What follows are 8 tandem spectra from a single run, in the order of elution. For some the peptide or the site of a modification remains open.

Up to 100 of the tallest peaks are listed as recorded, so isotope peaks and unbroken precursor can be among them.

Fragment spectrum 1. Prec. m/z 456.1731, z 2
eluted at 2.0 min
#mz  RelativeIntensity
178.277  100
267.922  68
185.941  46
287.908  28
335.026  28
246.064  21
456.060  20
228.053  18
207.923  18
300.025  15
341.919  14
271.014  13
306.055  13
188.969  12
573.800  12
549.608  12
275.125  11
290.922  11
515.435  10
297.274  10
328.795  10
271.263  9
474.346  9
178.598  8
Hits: none found

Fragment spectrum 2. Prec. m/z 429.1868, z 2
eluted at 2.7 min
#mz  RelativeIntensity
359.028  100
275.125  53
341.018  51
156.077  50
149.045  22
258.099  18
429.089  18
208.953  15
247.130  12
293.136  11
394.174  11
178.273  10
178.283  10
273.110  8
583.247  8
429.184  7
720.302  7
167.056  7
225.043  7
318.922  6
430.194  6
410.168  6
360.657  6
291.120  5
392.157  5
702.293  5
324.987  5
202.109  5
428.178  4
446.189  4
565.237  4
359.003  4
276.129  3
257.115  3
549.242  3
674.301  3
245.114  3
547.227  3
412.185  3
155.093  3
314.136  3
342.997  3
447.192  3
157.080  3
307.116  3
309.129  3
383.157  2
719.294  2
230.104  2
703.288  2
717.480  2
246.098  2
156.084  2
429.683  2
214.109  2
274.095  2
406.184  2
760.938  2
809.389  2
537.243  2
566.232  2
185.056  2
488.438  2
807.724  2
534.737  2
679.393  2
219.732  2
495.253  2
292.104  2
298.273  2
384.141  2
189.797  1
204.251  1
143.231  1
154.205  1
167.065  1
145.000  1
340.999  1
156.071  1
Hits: no peptide assigned

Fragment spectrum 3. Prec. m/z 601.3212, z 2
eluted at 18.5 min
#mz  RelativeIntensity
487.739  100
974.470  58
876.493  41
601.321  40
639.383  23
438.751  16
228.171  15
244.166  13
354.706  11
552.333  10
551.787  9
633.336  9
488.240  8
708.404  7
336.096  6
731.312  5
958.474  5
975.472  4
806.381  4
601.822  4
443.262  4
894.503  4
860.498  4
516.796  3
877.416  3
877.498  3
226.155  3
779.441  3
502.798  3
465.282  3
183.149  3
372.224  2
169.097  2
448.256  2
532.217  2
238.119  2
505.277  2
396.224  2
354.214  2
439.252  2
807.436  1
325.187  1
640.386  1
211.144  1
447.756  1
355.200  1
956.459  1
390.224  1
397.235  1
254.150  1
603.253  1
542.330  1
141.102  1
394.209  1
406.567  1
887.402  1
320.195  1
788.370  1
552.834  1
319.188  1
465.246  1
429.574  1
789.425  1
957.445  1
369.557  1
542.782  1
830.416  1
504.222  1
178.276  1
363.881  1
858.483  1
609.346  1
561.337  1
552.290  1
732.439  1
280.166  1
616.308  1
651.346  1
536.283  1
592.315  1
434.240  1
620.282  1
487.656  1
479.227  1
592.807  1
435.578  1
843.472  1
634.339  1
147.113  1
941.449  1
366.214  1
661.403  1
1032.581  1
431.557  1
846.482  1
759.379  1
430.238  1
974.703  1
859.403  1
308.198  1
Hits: no confident match

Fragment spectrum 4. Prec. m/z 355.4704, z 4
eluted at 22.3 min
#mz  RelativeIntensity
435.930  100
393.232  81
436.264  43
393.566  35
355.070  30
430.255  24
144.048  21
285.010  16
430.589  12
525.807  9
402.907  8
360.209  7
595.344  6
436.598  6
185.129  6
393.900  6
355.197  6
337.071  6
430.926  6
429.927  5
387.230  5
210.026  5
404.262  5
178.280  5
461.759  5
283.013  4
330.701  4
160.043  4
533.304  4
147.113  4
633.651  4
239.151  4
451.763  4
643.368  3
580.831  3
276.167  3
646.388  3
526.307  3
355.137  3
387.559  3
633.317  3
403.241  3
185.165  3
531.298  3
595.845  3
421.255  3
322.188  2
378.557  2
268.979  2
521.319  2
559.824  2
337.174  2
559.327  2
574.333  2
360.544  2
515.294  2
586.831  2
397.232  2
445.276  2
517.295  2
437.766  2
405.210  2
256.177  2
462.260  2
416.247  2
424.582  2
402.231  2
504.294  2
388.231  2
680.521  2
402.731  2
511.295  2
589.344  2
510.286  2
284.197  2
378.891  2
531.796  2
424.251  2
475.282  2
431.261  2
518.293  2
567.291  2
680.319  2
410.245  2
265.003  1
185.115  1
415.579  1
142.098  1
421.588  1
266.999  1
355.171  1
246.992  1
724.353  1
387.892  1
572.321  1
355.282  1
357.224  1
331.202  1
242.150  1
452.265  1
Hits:
1. IVRTFRIETRK: 95%
Peak assignments: 147.113 = y1; 404.262 = y3; 533.304 = y4; 646.388 = y5; 475.282 = y7(2+); 525.807 = y8(2+); 402.907 = y9(3+); 435.930 = y10(3+); 515.294 = y4-H2O; 393.232 = y6-NH3(2+); 517.295 = y8-NH3(2+); 595.344 = y9-NH3(2+); 185.165 = a2; 256.177 = int. VR; 357.224 = int. VRT; 504.294 = int. VRTF; 403.241 = y9(3+)+i; 436.264 = y10(3+)+i; 436.598 = y10(3+)+2i; 526.307 = y8(2+)+i; 595.845 = y9-NH3(2+)+i

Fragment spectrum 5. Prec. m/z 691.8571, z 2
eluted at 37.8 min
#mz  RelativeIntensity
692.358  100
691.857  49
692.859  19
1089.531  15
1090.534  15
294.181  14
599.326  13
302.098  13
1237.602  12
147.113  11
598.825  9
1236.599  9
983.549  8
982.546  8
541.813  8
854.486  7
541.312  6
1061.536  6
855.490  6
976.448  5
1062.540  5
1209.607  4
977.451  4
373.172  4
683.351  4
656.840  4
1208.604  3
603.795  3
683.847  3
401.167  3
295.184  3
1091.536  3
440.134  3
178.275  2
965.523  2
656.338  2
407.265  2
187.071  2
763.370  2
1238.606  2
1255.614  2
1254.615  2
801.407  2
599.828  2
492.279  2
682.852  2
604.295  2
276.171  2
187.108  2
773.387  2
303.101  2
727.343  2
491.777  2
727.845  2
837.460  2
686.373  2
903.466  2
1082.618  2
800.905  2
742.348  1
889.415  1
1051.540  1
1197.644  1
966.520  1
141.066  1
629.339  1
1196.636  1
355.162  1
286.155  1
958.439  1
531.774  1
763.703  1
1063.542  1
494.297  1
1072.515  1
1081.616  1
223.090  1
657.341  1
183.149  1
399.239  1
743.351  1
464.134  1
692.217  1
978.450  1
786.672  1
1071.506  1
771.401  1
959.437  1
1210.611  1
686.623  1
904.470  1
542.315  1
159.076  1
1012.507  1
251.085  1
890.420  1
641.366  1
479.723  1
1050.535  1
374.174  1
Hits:
1. EGDNRYLQLFK: 50%
Peak assignments: 147.113 = y1; 294.181 = y2; 407.265 = y3; 1081.616 = y8; 541.312 = y8(2+); 1196.636 = y9; 598.825 = y9(2+); 187.071 = b2; 302.098 = b3; 976.448 = b8; 1089.531 = b9; 1236.599 = b10; 276.171 = y2-H2O; 958.439 = b8-H2O; 479.723 = b8-H2O(2+); 1072.515 = b9-NH3; 159.076 = a2; 1061.536 = a9; 1208.604 = a10; 682.852 = precursor-H2O(2+); 691.857 = precursor(2+); 295.184 = y2+i; 303.101 = b3+i; 541.813 = y8(2+)+i; 542.315 = y8(2+)+2i; 599.326 = y9(2+)+i; 599.828 = y9(2+)+2i; 959.437 = b8-H2O+i; 977.451 = b8+i; 978.450 = b8+2i; 1062.540 = a9+i; 1063.542 = a9+2i; 1090.534 = b9+i; 1091.536 = b9+2i; 1197.644 = y9+i; 1209.607 = a10+i; 1210.611 = a10+2i; 1237.602 = b10+i; 1238.606 = b10+2i

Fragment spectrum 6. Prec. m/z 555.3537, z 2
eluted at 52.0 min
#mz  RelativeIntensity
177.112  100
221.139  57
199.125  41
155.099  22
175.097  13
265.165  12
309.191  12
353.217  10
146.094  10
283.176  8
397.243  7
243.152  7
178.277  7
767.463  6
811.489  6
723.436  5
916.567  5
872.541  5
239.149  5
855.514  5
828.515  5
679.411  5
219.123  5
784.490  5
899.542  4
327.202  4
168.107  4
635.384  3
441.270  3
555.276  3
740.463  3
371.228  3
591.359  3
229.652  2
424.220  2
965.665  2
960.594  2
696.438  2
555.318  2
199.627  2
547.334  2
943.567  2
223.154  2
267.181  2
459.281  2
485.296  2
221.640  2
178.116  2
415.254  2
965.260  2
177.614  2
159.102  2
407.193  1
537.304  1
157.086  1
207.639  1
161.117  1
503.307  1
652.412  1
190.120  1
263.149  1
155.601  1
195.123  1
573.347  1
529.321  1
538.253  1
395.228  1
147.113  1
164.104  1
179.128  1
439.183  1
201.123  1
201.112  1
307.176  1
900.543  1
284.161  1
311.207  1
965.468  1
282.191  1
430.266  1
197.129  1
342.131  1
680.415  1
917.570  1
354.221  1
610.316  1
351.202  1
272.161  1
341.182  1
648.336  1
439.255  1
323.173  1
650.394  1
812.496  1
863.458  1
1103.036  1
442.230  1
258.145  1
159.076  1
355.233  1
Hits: unassigned

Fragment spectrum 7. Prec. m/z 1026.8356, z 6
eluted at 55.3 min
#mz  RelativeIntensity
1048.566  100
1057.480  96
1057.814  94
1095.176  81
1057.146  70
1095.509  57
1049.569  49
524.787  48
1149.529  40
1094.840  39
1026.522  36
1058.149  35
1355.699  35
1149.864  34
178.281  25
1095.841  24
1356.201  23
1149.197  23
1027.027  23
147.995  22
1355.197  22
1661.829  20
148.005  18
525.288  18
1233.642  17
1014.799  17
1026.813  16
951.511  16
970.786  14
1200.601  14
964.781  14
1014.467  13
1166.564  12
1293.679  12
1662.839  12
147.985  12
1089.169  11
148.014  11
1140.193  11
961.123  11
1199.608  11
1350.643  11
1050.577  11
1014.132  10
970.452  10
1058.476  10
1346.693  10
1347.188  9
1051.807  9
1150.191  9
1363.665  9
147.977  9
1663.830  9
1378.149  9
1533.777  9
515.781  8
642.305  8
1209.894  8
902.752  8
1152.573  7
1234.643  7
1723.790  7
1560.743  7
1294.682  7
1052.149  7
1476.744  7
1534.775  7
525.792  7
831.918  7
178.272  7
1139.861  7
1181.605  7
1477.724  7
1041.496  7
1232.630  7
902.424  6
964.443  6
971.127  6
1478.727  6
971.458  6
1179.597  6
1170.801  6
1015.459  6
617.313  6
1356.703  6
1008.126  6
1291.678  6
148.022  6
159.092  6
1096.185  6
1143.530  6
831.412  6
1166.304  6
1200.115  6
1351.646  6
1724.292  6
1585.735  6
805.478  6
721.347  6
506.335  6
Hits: no peptide assigned

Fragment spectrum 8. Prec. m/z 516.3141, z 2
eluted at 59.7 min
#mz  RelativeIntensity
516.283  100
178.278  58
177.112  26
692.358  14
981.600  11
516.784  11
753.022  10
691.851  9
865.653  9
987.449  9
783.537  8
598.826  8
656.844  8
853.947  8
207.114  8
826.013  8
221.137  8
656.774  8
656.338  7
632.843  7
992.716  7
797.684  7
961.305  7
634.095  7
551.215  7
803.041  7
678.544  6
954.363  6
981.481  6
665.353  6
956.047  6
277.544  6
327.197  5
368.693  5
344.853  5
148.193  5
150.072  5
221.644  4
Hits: none found

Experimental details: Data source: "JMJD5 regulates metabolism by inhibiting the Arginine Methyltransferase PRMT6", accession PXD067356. The study covers Homo sapiens and Mus musculus. The study asks how the dioxygenase JMJD5 acts on its targets and identifies arginine hydroxylation of ISY1, which then inhibits PRMT6. These runs analyse ISY1 in the presence of wild-type or catalytically dead JMJD5, in triplicate, presumably to detect the JMJD5-dependent hydroxylation. The sample: genotype: JMJD5 catalytically dead mutant. Enzymatic digestion was performed using trypsin. The fragmentation method was HCD, and the measurements were made on Orbitrap Fusion Lumos.